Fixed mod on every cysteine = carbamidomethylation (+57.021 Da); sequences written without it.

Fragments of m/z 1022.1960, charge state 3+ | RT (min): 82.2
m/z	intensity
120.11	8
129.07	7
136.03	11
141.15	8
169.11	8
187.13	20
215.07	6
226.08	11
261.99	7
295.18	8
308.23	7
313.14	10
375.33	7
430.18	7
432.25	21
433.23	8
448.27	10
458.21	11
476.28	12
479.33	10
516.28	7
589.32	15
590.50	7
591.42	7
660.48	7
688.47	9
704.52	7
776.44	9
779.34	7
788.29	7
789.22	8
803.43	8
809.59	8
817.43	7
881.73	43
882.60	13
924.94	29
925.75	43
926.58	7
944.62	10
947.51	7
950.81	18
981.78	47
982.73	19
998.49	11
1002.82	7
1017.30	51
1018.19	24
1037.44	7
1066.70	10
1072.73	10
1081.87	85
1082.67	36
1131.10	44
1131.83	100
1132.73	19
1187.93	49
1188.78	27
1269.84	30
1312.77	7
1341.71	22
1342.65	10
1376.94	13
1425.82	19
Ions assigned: y(4) 432.25, y(9) 998.49, y(15)++ 881.73, y(16)++ +S 925.75, y(17)++ +I 981.78, y(18)++ +A 1017.30, y(19)++ +E 1081.87, y(20)++ +V 1131.83, y(21)++ +I 1187.93, y(22)++ +Y 1269.84, y(24)++ +GS 1341.71, y(26)++ +PA 1425.82, b(8) 803.43, b(10)++ +VE 516.28, a(2) 187.13, imm. F 120.11, imm. Y 136.03, y(4) 13C 433.23
Peptide: DVPAGSYIVEAISPN(deam)YLFEPVRVDISGR
Estimated probability: 50%
Close rivals: DVPAGSYIVEAISPNYLFEPVRVDISGR isolated at M+1, 30%
Measured neutral mass: 3063.566 Da

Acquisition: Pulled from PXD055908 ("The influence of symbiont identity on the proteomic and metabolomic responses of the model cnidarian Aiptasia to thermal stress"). This one is from Exaiptasia diaphana. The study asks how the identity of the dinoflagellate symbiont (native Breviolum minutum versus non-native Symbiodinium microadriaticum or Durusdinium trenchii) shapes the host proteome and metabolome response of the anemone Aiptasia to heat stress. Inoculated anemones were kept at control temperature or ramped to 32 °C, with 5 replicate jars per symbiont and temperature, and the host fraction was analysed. Recorded for this sample: material: host tissue fraction (symbionts removed). The proteins underwent trypsin digestion. Instrument: Orbitrap Fusion Lumos; fragmentation: HCD. The fragment scans are low resolution (about ±0.5 m/z).